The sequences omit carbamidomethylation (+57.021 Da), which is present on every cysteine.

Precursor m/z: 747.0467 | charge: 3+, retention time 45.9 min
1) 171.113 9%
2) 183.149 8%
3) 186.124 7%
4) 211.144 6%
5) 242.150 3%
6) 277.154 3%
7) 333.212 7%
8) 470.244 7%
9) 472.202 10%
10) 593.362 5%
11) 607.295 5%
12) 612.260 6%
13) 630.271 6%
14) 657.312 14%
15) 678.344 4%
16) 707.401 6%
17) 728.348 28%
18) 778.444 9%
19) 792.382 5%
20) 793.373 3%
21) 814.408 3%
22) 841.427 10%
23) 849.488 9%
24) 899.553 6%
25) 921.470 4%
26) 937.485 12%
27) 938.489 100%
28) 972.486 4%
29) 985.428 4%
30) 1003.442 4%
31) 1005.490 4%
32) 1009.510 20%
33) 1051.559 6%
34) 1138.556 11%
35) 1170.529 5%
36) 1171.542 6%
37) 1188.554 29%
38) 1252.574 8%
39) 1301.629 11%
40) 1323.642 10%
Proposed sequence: GKPELSMAGTSEIPLAGMHANK
Assignment confidence: 0.90
Mods: none
Formula: C95H159N27O31S2
Monoisotopic mass: 2238.1137 Da
Explained intensity: 60%
What each peak is: 183.149 [internal IP-CO], 186.124 [b2], 211.144 [internal IP], 470.244 [internal PLAGM], 657.312 [y6], 728.348 [y7], 814.408 [b8], 841.427 [y8], 921.470 [y9-NH3], 938.489 [y9], 972.486 [b10], 1051.559 [y10], 1170.529 [b12-H2O], 1171.542 [b12-NH3], 1188.554 [b12], 1301.629 [b13]
Likely co-fragmented peptide: AVANECAANFISVK (2+), giving 171.113 [b2], 242.150 [b3], 333.212 [y3], 593.362 [y5], 778.444 [y7], 1009.510 [y9], 1138.556 [y10]

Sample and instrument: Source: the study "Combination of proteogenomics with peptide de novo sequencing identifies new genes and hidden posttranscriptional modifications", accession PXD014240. In terms of species, the sample is from Sordaria macrospora. Conditions of this sample: strain: R19027 (wild type); genotype: wild type; genome: PRJNA391581; material: mycelium; time: 7 days; medium: BMM liquid medium; method: trypsin digestion, pH 8. The protease here was trypsin.